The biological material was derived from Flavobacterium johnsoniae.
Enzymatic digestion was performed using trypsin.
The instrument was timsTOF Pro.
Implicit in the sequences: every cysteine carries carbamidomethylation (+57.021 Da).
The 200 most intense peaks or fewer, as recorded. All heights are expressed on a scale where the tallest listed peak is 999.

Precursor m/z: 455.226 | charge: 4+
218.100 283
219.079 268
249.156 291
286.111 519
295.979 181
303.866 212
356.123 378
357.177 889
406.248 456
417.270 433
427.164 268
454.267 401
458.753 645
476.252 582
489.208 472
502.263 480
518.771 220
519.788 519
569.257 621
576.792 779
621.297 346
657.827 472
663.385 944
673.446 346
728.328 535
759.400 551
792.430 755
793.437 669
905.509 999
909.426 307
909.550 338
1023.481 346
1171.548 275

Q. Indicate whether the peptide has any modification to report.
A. Modifications to report: none.

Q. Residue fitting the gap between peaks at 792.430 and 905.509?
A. The gap amounts to 113.079; the matching residue is leucine or isoleucine (L/I) at residue mass 113.084.

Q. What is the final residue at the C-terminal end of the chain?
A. Lysine, K.

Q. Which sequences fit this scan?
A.
1. IDQFYDMIEKEMKK | 99%

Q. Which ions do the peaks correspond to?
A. 406.248 -> y3 | 663.385 -> y5 | 792.430 -> y6 | 905.509 -> y7 | 657.827 -> y10++ | 357.177 -> b3 | 793.437 -> y6 iso1

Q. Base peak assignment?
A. Peak m/z 905.509 -> y7: the last 7 residues (IEKEMKK), charge 1+.

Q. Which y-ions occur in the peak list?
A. y3, y5, y6, y7 and y10.

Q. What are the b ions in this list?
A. b3.

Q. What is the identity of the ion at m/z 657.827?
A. That peak, m/z 657.827, is y10++: the last 10 residues (YDMIEKEMKK), charge 2+.